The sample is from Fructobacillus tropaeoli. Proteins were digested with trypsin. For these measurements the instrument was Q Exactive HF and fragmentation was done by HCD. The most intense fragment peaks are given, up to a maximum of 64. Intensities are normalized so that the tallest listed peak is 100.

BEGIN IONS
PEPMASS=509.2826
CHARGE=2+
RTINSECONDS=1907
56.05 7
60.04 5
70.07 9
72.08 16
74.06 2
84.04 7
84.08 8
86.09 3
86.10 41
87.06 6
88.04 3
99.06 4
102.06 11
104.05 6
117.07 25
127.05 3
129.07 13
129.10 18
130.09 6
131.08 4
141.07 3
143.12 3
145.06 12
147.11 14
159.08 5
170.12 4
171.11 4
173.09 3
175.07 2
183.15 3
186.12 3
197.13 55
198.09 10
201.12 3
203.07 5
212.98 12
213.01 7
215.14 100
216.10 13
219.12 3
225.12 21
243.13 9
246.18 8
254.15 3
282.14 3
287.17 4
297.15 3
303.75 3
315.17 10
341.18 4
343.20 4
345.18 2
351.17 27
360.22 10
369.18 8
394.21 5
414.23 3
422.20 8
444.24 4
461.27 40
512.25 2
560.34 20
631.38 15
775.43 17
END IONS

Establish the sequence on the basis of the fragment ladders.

Charge 2+ and m/z 509.2826 put the neutral mass of the precursor at 1016.551 Da.

y series read C-terminus first; origin at water plus a proton (19.018):
y1 147.11: +128.09 = K
y2 246.18: +99.07 = V
y3 360.22: +114.04 = N
y4 461.27: +101.05 = T
y5 560.34: +99.07 = V
y6 631.38: +71.04 = A
y8 775.43: +144.05 = a gap, perhaps G + S
Final y -> MH+: 242.13 = a gap, perhaps E + L/I, or K + N

Putting the steps together: {242.13}{144.05}AVTNVK. This is not a full sequence.

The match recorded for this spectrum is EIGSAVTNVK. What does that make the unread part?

The gap of 242.13 is EI, calculated 242.127.
The gap of 144.05 is GS, calculated 144.053.
Peptide mass: 1016.550 Da (calculated).

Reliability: confident
Annotated peaks: 60.04 = immonium S | 72.08 = immonium V | 74.06 = immonium T | 84.04 = immonium E-18 | 84.08 = immonium K-17 | 86.10 = immonium L/I | 87.06 = immonium N | 102.06 = a1 | 117.07 = internal GS-28 | 127.05 = internal GS-18 | 129.10 = y1-18 | 130.09 = y1-17 | 131.08 = internal SA-28 | 141.07 = internal SA-18 | 143.12 = internal IG-28 | 145.06 = internal GS | 147.11 = y1 | 159.08 = internal SA | 171.11 = internal IG | 198.09 = internal TN-18 | 201.12 = internal VT | 215.14 = a2 | 216.10 = internal TN | 225.12 = b2-18 | 243.13 = b2 | 246.18 = y2 | 282.14 = b3-18 | 297.15 = internal VTN-18 | 315.17 = internal VTN | 343.20 = y3-17 | 360.22 = y3 | 369.18 = b4-18 | 414.23 = internal VTNV | 444.24 = y4-17 | 461.27 = y4 | 560.34 = y5 | 631.38 = y6 | 775.43 = y8